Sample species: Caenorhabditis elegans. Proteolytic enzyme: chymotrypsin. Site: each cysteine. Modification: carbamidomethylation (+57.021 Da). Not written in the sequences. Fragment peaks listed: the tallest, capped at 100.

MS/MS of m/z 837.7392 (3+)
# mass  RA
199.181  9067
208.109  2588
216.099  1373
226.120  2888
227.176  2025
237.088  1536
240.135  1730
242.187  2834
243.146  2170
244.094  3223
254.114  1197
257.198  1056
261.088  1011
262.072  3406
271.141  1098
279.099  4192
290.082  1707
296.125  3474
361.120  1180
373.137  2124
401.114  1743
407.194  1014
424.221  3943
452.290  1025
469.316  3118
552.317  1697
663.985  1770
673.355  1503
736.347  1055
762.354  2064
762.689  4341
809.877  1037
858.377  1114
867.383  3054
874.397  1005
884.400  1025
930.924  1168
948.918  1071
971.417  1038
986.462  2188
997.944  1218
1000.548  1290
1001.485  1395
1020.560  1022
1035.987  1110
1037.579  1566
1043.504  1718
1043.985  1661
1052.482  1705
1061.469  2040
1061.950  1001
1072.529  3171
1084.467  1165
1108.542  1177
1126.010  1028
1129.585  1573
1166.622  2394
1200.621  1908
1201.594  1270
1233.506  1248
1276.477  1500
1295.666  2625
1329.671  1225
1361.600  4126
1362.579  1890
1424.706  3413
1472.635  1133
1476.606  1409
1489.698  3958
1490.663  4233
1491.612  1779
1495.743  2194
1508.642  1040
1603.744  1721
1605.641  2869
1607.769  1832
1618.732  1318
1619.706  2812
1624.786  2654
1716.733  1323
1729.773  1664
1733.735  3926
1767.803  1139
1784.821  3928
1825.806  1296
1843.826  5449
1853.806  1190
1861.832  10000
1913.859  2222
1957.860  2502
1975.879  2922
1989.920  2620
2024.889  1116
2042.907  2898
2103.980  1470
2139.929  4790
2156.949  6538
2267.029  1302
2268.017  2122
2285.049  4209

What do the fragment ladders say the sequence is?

With m/z 837.7392 and charge 3+, the precursor has a neutral mass of 2510.196 Da.

y ladder (C-terminus first), start = water + proton (19.018):
y2 296.125: +277.107 = perhaps N + Y (order unknown)
y3 424.221: +128.096 = K
y4 552.317: +128.096 = K
y? 1037.579: +485.262 = residues not identified by this step
y? 1166.622: +129.043 = E
y? 1295.666: +129.044 = E
y? 1424.706: +129.040 = E
y? 1495.743: +71.037 = A
y? 1624.786: +129.043 = E
y? 1784.821: +160.035 = C(+57.02)
y? 1913.859: +129.038 = E
y? 2042.907: +129.048 = E
y? 2156.949: +114.042 = N
y? 2285.049: +128.100 = K
From: last y ion; to: whole peptide (MH+); difference: 226.15 = maybe L/I + L/I

Beginning at a proton (1.007), read the b ions from the N-terminus:
b2 227.176: +226.169 = maybe L/I + L/I
b4 469.316: +242.140 = perhaps E + L/I, or K + N (order unknown)

Partial sequence: (226.169 Da)KNEECEAEEE(485.262 Da)KK(277.107 Da).

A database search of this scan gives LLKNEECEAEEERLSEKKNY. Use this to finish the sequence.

LL weighs 226.168, for the gap of 226.169.
RLSE weighs 485.260, for the gap of 485.262.
NY weighs 277.106, for the gap of 277.107.
Its calculated mass is 2510.196 Da, and the precursor gives 2510.196.

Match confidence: 99%
What each peak is: y2 = 296.125; y3 = 424.221; y4 = 552.317; y8 = 1037.579; y9 = 1166.622; y10 = 1295.666; y11 = 1424.706; y12 = 1495.743; y13 = 1624.786; y14 = 1784.821; y15 = 1913.859; y16 = 2042.907; y17 = 2156.949; y18 = 2285.049; y18+++ = 762.354; b2 = 227.176; b4 = 469.316; b18++ = 1108.542; y2-NH3 = 279.099; y3-NH3 = 407.194; y8-NH3 = 1020.560; y13-NH3 = 1607.769; y14-NH3 = 1767.803; y14-NH3++ = 884.400; y15-NH3++ = 948.918; y16-H2O = 2024.889; y17-NH3 = 2139.929; y18-H2O = 2267.029; y18-NH3 = 2268.017; b4-NH3 = 452.290; b17-NH3++ = 1035.987; a2 = 199.181; internal CEA = 361.120; internal NEE = 373.137; y18+++ M+1 = 762.689